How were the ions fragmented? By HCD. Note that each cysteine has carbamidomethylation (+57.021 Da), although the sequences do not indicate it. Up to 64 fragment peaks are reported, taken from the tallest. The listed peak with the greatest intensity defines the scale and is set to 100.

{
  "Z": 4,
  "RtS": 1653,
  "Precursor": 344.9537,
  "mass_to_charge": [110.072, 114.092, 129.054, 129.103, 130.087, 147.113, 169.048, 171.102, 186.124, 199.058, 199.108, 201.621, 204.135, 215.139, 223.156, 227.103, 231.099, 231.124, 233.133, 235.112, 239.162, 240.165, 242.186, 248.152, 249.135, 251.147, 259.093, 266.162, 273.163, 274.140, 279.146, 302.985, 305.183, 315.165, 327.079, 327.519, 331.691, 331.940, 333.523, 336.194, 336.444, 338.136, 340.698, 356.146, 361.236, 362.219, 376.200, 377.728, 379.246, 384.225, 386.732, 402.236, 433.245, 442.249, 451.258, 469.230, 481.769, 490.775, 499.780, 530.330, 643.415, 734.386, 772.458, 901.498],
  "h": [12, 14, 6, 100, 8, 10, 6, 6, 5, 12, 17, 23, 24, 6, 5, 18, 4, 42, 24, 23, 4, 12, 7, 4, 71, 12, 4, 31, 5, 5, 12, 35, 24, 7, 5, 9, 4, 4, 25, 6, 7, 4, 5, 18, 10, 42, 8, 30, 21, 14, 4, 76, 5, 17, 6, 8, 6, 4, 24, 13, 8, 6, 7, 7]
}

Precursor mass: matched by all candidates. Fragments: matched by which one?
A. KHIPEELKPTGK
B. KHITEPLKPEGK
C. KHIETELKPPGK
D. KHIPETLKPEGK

Option: A; peptide: KHIPEELKPTGK. The b and y ions that match come to 16 for A, 6 for B, 6 for C and 10 for D.

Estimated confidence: very high
Peak annotations:
mz,ion
129.10,y1-H2O
402.24,y4
249.14,b2-NH3
362.22,b3-NH3
266.16,b2
377.73,y7-H2O²⁺
333.52,y9³⁺
204.14,y2
499.78,y9²⁺
305.18,y3
201.62,y4²⁺
379.25,b3
356.15,internal PEE
227.10,internal PE
199.11,internal PT
442.25,y8-H2O²⁺
384.23,y4-H2O
530.33,y5
110.07,H immonium
147.11,y1
361.24,b3-H2O
130.09,y1-NH3
469.23,internal IPEE
643.42,y6
242.19,internal LK
772.46,y7
901.50,y8
451.26,y8²⁺
734.39,b6
340.70,p-NH3⁴⁺
186.12,y2-H2O
386.73,y7²⁺
259.09,internal EE
231.10,internal EE-CO
490.78,y9-H2O²⁺
248.15,b2-H2O
338.14,internal PEE-H2O